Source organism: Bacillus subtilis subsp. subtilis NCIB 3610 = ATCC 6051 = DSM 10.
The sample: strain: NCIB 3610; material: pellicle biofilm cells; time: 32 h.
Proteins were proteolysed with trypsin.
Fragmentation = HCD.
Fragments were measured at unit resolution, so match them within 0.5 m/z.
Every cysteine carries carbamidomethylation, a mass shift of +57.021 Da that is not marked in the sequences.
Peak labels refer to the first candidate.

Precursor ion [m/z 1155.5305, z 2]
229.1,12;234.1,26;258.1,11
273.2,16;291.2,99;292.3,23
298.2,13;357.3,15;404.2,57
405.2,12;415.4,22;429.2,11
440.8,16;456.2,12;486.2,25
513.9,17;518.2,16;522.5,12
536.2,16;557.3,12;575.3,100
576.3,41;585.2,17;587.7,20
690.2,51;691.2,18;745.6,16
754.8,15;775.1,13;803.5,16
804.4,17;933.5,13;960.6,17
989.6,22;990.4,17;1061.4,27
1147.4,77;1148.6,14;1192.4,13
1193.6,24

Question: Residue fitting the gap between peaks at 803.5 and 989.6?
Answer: The spacing of 186.1 matches tryptophan (W), whose residue mass is 186.1.

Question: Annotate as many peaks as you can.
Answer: {"y2": 234.1, "y3": 291.2, "y4": 404.2, "y5": 518.2, "y6": 575.3, "y7": 690.2, "y8": 803.5, "y9": 989.6, "b2": 258.1, "b3": 357.3, "b6": 775.1, "b8": 960.6, "b9": 1061.4, "b10": 1192.4, "y3-H2O": 273.2, "y6-H2O": 557.3, "precursor-NH3++": 1147.4, "y4 iso1": 405.2, "y6 iso1": 576.3, "y7 iso1": 691.2, "y9 iso1": 990.4}

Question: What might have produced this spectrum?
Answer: RTVCEENATMEWIDGNIGSK [very high, 99%]